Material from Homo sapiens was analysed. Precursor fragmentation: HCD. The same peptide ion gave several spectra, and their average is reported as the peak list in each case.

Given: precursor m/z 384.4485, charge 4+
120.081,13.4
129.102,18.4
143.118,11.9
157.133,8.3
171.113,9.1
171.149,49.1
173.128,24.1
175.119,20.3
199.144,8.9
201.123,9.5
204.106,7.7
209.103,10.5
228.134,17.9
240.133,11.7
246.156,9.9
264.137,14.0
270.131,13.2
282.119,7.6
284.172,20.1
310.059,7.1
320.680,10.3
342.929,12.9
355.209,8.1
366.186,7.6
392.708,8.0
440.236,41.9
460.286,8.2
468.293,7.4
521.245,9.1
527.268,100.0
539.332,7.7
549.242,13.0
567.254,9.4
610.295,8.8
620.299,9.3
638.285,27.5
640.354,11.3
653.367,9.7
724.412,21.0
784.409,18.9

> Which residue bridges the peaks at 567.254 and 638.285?
gap=71.031; residue=alanine (A); residue mass=71.037

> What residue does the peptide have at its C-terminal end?
Arginine, symbol R.

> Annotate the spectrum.
175.119 y1; 246.156 y2; 440.236 y4; 527.268 y5; 264.137 y5²⁺; 640.354 y6; 320.680 y6²⁺; 784.409 y8; 392.708 y8²⁺; 567.254 b6; 638.285 b7; 366.186 y3-NH3; 549.242 b6-H2O; 610.295 a7; 143.118 internal IG-CO; 171.113 internal IG; 173.128 internal SL-CO; 201.123 internal SL; 209.103 internal HA; 282.119 internal SGH

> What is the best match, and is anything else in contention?
1. GGDHSLAIGSISGHAR (99%)

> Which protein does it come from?
Arginase-1 (ARG1, P05089), residues 98 to 113.

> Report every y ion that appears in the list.
y1, y2, y4, y5, y6 and y8.